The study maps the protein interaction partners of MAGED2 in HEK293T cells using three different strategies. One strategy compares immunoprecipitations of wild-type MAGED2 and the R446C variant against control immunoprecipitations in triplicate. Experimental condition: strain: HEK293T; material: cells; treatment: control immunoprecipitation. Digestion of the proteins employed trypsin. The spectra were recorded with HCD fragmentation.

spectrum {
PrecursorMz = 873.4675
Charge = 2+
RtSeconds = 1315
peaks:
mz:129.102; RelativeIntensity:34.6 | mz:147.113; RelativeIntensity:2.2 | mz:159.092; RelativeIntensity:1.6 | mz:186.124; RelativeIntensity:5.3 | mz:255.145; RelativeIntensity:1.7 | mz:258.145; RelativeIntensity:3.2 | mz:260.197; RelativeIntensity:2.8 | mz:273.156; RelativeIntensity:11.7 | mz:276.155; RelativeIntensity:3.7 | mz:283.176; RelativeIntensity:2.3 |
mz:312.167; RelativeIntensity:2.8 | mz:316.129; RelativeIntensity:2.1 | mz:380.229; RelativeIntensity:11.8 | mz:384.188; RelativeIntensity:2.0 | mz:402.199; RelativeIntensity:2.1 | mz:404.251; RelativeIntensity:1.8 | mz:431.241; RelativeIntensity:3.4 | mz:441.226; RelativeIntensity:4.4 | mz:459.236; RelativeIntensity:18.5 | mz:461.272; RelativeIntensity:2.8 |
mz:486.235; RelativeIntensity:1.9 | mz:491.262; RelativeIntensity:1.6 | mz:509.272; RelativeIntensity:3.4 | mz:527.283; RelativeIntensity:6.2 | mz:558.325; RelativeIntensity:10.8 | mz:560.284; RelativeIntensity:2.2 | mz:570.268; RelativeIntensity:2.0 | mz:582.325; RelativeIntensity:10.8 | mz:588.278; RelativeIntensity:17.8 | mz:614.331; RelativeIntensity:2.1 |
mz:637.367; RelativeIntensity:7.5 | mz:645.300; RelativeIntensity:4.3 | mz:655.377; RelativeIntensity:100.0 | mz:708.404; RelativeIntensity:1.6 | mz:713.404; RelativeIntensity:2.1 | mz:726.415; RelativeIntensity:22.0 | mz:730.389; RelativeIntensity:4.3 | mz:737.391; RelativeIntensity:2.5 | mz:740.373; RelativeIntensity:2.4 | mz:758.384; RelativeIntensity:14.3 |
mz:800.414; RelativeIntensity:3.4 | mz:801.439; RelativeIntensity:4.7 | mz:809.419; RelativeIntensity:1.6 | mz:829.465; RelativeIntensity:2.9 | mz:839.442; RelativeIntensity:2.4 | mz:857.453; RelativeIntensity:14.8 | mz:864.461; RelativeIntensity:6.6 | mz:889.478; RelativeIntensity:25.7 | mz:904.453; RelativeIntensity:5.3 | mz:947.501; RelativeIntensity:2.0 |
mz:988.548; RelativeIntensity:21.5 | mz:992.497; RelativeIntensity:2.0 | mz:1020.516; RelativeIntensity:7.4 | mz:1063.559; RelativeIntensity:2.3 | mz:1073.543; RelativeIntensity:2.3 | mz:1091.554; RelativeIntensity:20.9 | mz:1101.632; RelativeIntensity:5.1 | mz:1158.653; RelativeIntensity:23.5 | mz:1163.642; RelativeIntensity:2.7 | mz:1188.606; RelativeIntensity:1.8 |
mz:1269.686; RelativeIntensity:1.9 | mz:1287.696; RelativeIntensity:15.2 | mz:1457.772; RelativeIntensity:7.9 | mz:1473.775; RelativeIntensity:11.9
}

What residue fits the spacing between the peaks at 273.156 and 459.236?
A difference of 186.080 is observed; it matches tryptophan (W), residue mass 186.079.

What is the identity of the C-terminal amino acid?
Lysine, i.e. K.

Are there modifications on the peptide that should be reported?
None to report.

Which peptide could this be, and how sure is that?
SGKWEGLVYAPPGKEK [0.99]

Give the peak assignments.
{"y1-H2O": 129.102, "y1": 147.113, "imm(W)": 159.092, "int GK": 186.124, "b3-H2O": 255.145, "y2-H2O": 258.145, "b3": 273.156, "y2": 276.155, "int PGK": 283.176, "int WE": 316.129, "int PPGK": 380.229, "y3": 404.251, "a4": 431.241, "b4-H2O": 441.226, "b4": 459.236, "y4": 461.272, "int WEGL": 486.235, "int PPGKE": 509.272, "y5": 558.325, "a5": 560.284, "b5-H2O": 570.268, "b5": 588.278, "y6-H2O": 637.367, "b6": 645.300, "y6": 655.377, "y7-H2O": 708.404, "y7": 726.415, "a7": 730.389, "y13²⁺": 737.391, "b7-H2O": 740.373, "b7": 758.384, "b15²⁺": 800.414, "y14²⁺": 801.439, "b8-H2O": 839.442, "b8": 857.453, "parent-H2O²⁺": 864.461, "y8": 889.478, "y9": 988.548, "b9": 1020.516, "a10": 1063.559, "b10-H2O": 1073.543, "b10": 1091.554, "y10": 1101.632, "y11": 1158.653, "b11": 1188.606, "y12-H2O": 1269.686, "y12": 1287.696, "y13": 1473.775}

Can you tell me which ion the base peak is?
The m/z 655.377 peak is y6, meaning the last 6 residues (PPGKEK), charge 1+.

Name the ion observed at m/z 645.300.
m/z 645.300, ion b6, the first 6 residues (SGKWEG), charge 1+.

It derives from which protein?
Thyroid hormone receptor-associated protein 3 (THRAP3, Q9Y2W1), residues 468 to 483.

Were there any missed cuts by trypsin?
Count: 2. Location: after K3 and K14.